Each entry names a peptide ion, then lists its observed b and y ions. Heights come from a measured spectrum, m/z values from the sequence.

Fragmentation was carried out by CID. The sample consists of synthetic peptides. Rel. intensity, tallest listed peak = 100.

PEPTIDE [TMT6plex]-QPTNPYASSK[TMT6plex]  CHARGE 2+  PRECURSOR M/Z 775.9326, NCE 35
358.229	43	b1
376.276	5	y1
463.308	7	y2
550.340	15	y3
556.329	4	b3
597.322	5	y9(2+)
621.377	9	y4
670.372	29	b4
784.440	3	y5
881.493	47	y6
930.488	5	b6
995.536	9	y7
1001.525	8	b7
1088.557	3	b8
1096.584	3	y8
1175.589	7	b9
1193.636	100	y9

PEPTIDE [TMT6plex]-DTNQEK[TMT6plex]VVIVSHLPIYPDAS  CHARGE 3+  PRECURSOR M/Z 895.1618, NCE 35
345.197	4	b1
389.167	11	y4
552.230	10	y5
587.827	3	b6(2+)
637.361	6	b7(2+)
665.314	2	y6
686.895	15	b8(2+)
688.346	4	b4
705.885	2	y13(2+)
743.438	16	b9(2+)
762.367	28	y7
792.972	18	b10(2+)
817.389	3	b5
836.488	32	b11(2+)
875.451	7	y8
905.017	26	b12(2+)
934.048	2	y15(2+)
961.559	100	b13(2+)
1010.086	1	b14(2+)
1012.510	2	y9
1066.628	31	b15(2+)
1099.542	1	y10
1148.159	60	b16(2+)
1170.144	4	y19(2+)
1198.610	2	y11
1254.199	1	b18(2+)
1311.694	2	y12
1372.784	2	b8
1485.868	1	b9
1584.936	2	b10

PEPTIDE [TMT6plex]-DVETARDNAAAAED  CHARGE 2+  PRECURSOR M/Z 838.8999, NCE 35
345.197	5	b1
444.266	5	b2
466.707	1	y9(2+)
476.199	2	y5
508.764	18	b7(2+)
552.749	2	y11(2+)
565.786	4	b8(2+)
573.308	10	b3
601.304	11	b9(2+)
617.271	3	y12(2+)
636.823	2	b10(2+)
661.279	4	y7
666.805	2	y13(2+)
672.341	12	b11(2+)
674.356	3	b4
707.860	13	b12(2+)
745.393	3	b5
772.381	100	b13(2+)
776.306	6	y8
901.494	11	b6
1016.521	15	b7
1104.492	3	y11
1201.601	1	b9
1272.638	1	b10
1332.603	2	y13

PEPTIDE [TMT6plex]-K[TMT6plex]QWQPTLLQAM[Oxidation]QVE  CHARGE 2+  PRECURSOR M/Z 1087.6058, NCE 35
522.223	2	y4
587.428	5	b1
670.908	5	b7(2+)
715.487	5	b2
721.319	2	y6
727.450	15	b8(2+)
791.479	35	b9(2+)
826.998	33	b10(2+)
834.403	5	y7
900.516	25	b11(2+)
901.566	16	b3
947.487	2	y8
964.545	69	b12(2+)
1014.079	100	b13(2+)
1029.625	58	b4
1048.534	2	y9
1145.587	15	y10
1227.725	5	b6
1273.646	2	y11
1340.809	20	b7
1453.893	25	b8
1581.952	15	b9
1652.989	9	b10

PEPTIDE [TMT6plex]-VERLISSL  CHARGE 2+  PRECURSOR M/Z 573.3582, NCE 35
219.134	18	y2
306.166	11	y3
329.239	26	b1
364.237	25	b4(2+)
419.250	2	y4
420.779	53	b5(2+)
458.281	56	b2
464.295	51	b6(2+)
507.811	100	b7(2+)
532.334	5	y5
614.382	12	b3
688.435	52	y6
727.466	9	b4
817.478	44	y7
840.550	24	b5
927.582	9	b6
1014.615	7	b7

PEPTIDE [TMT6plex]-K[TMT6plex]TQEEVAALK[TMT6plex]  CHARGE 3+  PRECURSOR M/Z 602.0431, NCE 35
294.218	3	b1(2+)
344.742	3	b2(2+)
376.276	42	y1
408.771	9	b3(2+)
430.276	3	y6(2+)
473.292	28	b4(2+)
489.360	29	y2
494.797	2	y7(2+)
537.813	100	b5(2+)
558.827	9	y8(2+)
560.397	38	y3
587.428	77	b1
609.351	2	y9(2+)
622.866	64	b7(2+)
631.434	43	y4
658.385	59	b8(2+)
688.476	2	b2
714.927	19	b9(2+)
730.502	16	y5
816.534	12	b3
859.545	8	y6
945.577	1	b4
988.588	4	y7
1074.620	2	b5
1173.688	1	b6
1217.694	1	y9
1244.725	1	b7
1315.762	1	b8

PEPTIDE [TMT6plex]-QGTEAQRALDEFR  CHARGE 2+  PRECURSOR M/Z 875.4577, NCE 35
322.187	27	y2
358.229	4	b1
415.250	2	b2
451.230	45	y3
500.772	5	b7(2+)
516.298	3	b3
566.257	3	y4
592.833	2	b9(2+)
617.812	1	y10(2+)
645.341	12	b4
650.346	26	b10(2+)
668.336	1	y11(2+)
679.341	7	y5
696.847	2	y12(2+)
714.868	5	b11(2+)
716.378	4	b5
750.378	7	y6
788.402	16	b12(2+)
844.436	49	b6
906.479	3	y7
1000.537	5	b7
1034.538	2	y8
1071.574	2	b8
1105.575	6	y9
1184.658	3	b9
1234.617	2	y10
1299.685	100	b10
1392.687	2	y12
1428.728	18	b11
1575.797	8	b12

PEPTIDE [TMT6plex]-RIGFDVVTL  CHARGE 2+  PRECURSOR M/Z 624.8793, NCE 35
233.150	5	y2
352.226	1	b4(2+)
386.271	2	b1
409.740	100	b5(2+)
459.274	14	b6(2+)
508.808	20	b7(2+)
546.313	4	y5
559.332	30	b8(2+)
703.445	1	b4
818.472	6	b5
917.541	7	b6
1016.609	11	b7
1117.657	1	b8

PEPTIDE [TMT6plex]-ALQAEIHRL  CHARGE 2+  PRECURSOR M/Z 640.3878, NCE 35
288.203	6	y2
301.207	27	b1
414.291	22	b2
425.262	18	y3
496.790	15	b7(2+)
538.346	60	y4
542.350	29	b3
574.841	60	b8(2+)
613.387	20	b4
667.389	9	y5
738.426	22	y6
742.430	100	b5
855.514	57	b6
866.484	27	y7
979.568	28	y8
992.573	18	b7